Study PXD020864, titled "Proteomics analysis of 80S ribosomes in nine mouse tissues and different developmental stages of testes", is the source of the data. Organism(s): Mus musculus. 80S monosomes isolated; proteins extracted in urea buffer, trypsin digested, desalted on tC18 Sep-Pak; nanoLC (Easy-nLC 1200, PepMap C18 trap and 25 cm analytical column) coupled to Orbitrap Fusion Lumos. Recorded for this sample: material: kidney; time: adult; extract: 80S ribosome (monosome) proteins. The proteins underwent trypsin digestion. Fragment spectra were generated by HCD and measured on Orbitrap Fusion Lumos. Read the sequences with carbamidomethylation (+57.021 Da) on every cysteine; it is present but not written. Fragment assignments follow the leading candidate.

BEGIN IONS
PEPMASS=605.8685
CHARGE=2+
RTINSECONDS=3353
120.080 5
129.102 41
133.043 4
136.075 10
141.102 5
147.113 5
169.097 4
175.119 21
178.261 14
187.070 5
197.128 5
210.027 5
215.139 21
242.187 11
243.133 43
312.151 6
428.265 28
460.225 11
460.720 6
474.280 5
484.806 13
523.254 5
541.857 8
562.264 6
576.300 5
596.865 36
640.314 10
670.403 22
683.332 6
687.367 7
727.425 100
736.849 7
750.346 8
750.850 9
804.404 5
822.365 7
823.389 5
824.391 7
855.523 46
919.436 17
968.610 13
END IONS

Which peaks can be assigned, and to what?
175.119,y1 +R
474.280,y3 +WL
670.403,y5 +PV
727.425,y6 +G
855.523,y7 +K
428.265,y7 2+
968.610,y8 +I
484.806,y8 2+
243.133,b2 +EL
215.139,a2
596.865,parent-H2O 2+
197.128,internal PV
242.187,internal IK

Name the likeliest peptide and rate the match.
  ELIKGPVWLR (very high, 99%)